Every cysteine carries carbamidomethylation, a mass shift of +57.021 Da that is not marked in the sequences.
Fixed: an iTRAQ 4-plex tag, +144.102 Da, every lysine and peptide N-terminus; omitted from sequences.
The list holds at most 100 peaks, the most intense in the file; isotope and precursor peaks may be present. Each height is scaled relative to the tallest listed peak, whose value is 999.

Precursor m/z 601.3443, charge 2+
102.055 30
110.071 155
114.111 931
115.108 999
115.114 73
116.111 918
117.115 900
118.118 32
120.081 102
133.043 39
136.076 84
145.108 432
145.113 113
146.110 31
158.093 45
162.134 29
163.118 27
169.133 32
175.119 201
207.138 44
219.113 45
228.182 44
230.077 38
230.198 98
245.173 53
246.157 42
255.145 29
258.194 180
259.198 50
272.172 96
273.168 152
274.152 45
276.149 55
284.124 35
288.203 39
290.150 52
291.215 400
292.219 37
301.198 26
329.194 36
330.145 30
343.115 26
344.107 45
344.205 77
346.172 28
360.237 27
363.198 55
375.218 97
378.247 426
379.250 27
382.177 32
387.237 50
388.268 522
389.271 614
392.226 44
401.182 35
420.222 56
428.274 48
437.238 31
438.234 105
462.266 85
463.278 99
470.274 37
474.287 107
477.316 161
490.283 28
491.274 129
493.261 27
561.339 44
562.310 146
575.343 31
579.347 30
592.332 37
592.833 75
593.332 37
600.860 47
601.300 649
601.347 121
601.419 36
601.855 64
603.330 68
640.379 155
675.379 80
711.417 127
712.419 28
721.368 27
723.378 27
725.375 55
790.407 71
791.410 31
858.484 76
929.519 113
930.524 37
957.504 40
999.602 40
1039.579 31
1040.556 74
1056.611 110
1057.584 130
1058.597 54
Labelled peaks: tag reporter = 114.11; tag reporter = 115.11; tag reporter = 115.11; tag reporter = 116.11; tag reporter = 117.12; tag reporter isotope = 118.12; imm F = 120.08; imm Y = 136.08; tag ion = 145.11; tag ion isotope = 146.11; a1 = 245.17; b1 = 273.17; int AFA = 290.15; y1 = 291.22; y1 isotope = 292.22; b2 = 344.21; y2-H2O = 360.24; y2 = 378.25; y2 isotope = 379.25; int FAY = 382.18; a3 = 463.28; y3 = 477.32; b3 = 491.27; b4 = 562.31; precursor-NH3^2+ = 592.83; precursor-NH3^2+ isotope = 593.33; precursor^2+ = 601.35; y4 = 640.38; y5 = 711.42; y5 isotope = 712.42; b5 = 725.38; y6 = 858.48; y7 = 929.52; y7 isotope = 930.52
Suggested sequence: QAFAYVSK (99%)
PTMs: only the fixed ones
Monoisotopic mass: 1200.6746 Da
Explained intensity: 57%
Backbone bonds with an ion: 7 of 7
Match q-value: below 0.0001
Neutral mass: 1200.674 Da

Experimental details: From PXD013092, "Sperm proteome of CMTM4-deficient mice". Organism: Mus musculus. The proteins were cleaved with trypsin. The spectra were recorded on Q Exactive.